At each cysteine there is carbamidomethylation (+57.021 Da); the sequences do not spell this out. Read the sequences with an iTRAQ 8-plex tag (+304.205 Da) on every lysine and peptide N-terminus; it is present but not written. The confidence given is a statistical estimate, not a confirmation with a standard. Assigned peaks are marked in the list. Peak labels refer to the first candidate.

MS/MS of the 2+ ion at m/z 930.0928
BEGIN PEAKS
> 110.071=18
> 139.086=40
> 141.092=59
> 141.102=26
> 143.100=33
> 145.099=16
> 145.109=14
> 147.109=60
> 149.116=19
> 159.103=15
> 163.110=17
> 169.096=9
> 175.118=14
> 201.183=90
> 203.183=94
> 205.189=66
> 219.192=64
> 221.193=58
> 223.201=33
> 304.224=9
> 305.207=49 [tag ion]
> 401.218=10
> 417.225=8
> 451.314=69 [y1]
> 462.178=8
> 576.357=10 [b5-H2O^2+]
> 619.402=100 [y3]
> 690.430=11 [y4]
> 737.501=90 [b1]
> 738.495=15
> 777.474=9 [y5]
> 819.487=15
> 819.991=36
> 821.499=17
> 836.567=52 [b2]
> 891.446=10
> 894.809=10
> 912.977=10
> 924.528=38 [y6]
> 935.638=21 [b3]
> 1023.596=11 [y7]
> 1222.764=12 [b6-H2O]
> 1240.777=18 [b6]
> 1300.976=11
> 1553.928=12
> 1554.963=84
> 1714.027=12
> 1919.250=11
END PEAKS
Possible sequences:
  KVVFSAPAK (confidence 99%)
Chemical formula: C66[13C]21H147N20[15N]3O20
Calculated monoisotopic mass: 1858.1808 Da
Precursor mass error: -5.3 ppm
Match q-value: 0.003
Residues whose order the peaks leave open: P7-A8

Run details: The sample comes from Prorocentrum donghaiense. Sample conditions: material: cells; medium: K medium in filtered seawater (30 psu); itraq mix: 19, 22, 25 and 28 °C, two biological replicates each. Digestion protease: trypsin. Spectra were recorded on Q Exactive using HCD fragmentation.